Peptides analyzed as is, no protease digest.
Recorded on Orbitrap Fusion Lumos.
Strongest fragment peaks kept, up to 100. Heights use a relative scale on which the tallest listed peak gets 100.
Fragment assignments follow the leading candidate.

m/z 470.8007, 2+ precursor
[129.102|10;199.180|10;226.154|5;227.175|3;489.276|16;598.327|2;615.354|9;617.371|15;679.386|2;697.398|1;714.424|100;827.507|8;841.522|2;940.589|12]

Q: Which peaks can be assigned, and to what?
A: 489.276 -> y_5, 617.371 -> y_6 +K, 714.424 -> y_7 +P, 827.507 -> y_8 +L, 227.175 -> b_2 +IL, 697.398 -> y_7-17, 199.180 -> a_2, 940.589 -> precursor, 226.154 -> internal PK

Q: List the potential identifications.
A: ILPKGSARV
Confidence in the match: 95%

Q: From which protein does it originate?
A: E1A-binding protein p400 (EP400, Q96L91, Homo sapiens), residues 1067 to 1075.